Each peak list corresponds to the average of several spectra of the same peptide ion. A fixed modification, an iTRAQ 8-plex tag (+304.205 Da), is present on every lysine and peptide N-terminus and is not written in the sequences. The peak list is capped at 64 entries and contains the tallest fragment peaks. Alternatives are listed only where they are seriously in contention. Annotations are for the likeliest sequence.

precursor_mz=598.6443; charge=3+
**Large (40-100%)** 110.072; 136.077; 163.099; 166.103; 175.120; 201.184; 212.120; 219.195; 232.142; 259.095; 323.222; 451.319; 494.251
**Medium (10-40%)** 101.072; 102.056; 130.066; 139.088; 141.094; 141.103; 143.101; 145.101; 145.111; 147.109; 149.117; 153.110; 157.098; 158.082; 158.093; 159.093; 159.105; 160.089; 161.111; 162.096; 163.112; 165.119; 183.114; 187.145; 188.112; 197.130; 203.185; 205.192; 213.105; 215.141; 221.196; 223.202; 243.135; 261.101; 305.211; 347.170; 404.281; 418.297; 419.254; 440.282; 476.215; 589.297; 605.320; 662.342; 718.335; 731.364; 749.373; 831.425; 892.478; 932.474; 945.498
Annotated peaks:
ion	m/z
y1	175.120
y2	232.142
y3	347.170
y4	476.215
y5	589.297
y6	718.335
y7	831.425
y8	932.474
b1	419.254
b3	605.320
b4	662.342
b5	749.373
y1-NH3	158.093
b5-H2O	731.364
b7-H2O	945.498
immonium E	102.056
whole tag	305.211
Potential peptides:
1) NADGSLTLELEDGR (confidence 0.99)
PTMs: only the fixed ones; Chemical formula: C67[13C]7H124N21[15N]O29; Intensity explained: 25%; Order not fixed by the main ion series: A2-D3

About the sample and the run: In terms of species, the sample is from Escherichia coli. Fragmentation: HCD.